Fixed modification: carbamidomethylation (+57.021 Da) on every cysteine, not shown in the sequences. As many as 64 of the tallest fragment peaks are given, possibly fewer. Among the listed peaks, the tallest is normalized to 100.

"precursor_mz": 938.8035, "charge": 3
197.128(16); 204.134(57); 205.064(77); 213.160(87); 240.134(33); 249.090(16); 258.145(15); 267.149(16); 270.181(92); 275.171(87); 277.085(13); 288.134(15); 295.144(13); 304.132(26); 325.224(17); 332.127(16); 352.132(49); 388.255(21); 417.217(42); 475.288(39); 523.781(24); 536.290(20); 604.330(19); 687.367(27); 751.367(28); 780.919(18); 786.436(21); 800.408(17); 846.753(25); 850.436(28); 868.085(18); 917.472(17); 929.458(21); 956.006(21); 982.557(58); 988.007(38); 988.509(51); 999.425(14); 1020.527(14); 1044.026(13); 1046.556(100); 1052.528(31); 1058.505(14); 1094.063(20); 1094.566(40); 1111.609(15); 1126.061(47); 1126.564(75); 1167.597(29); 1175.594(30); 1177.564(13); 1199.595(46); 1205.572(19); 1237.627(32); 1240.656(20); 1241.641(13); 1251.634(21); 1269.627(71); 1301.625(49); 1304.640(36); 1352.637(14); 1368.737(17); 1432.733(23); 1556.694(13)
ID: LVGM[Oxidation]FFEGEVEKKEEPVVM[Oxidation]ESIAGK
Confidence: confident, 99%
Modified residues: oxidation on M4 and oxidation on M19
Chemical formula: C125H200N28O41S2
Monoisotopic mass: 2813.3867 Da
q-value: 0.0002
Measured neutral mass: 2813.389 Da
Residues the ladder does not order: L1-V2, G8-E11, P16-V17, G24-K25
Ion assignments:
internal-PV	197.128
y2	204.134
internal-GM[Oxidation]	205.064
b2	213.160
internal-M[Oxidation]E-CO	249.090
y3-NH3	258.145
internal-FF-CO	267.149
b3	270.181
y3	275.171
internal-M[Oxidation]E	277.085
internal-FF	295.144
internal-VGM[Oxidation]	304.132
internal-GM[Oxidation]F	352.132
y4	388.255
b4	417.217
y5	475.288
y10++	523.781
y6	604.330
y7-CH4SO	687.367
y7	751.367
y14++	780.919
y8-CH4SO	786.436
y8	850.436
y23+++	868.085
precursor-CH4SO+++	917.472
y18-CH4SO++	956.006
y10-CH4SO	982.557
y18++	988.007
y18++ isotope	988.509
y19-CH4SO++	1020.527
y10	1046.556
y19++	1052.528
y20-CH4SO++	1094.063
y20-CH4SO++ isotope	1094.566
y20++	1126.061
y20++ isotope	1126.564
y21-CH4SO++	1167.597
y11	1175.594
y21++	1199.595
b21-NH3++	1205.572
y23-CH4SO++	1269.627
y23++	1301.625
y12	1304.640
y13-CH4SO	1368.737
y13	1432.733

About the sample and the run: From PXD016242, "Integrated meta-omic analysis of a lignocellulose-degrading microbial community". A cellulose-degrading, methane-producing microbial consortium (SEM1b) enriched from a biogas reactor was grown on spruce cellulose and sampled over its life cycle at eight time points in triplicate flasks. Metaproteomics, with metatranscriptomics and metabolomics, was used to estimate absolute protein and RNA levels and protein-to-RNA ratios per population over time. Sample conditions: organism: SEM1b microbial consortium (Ruminiclostridium thermocellum, Coprothermobacter proteolyticus, Methanothermobacter thermautotrophicus and others); material: cells from culture; medium: spruce cellulose medium; time: 23 h. Proteolytic enzyme: trypsin. Fragment spectra were generated by HCD and measured on Q Exactive.